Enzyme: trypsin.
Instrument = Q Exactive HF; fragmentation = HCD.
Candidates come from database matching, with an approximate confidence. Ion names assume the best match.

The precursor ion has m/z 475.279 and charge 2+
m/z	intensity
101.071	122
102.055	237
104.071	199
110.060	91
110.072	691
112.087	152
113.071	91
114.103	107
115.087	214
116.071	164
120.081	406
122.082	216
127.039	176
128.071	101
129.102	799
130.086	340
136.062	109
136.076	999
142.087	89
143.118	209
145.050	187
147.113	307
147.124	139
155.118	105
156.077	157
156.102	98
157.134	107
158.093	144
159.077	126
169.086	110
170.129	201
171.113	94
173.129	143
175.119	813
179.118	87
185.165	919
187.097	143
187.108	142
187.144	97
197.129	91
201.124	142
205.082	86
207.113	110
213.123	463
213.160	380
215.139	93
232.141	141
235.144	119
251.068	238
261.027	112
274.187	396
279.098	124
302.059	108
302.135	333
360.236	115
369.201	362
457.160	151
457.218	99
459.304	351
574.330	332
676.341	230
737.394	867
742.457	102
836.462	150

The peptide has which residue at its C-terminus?
Arginine, written R.

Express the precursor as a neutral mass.
With 1.00728 as the proton mass, (m/z − 1.00728) × 2 = 948.543 Da.

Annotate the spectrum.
{"R-17 immonium": 112.087, "Y immonium": 136.076, "y1-17": 158.093, "y1": 175.119, "a2": 185.165, "b2": 213.160, "y2": 232.141, "y3": 360.236, "y6^2+": 369.201, "y4": 459.304, "y5": 574.330, "y6": 737.394, "y7": 836.462}

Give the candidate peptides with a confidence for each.
LVYDVKGR - 0.99

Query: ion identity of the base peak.
The identity of the m/z 136.076 peak is Y immonium: the immonium ion of tyrosine.

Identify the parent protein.
Small ribosomal subunit protein eS4B (RPS4B, P0CX36, Saccharomyces cerevisiae), residues 101 to 108.

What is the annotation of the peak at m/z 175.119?
m/z 175.119, ion y1, the last residue (R), charge 1+.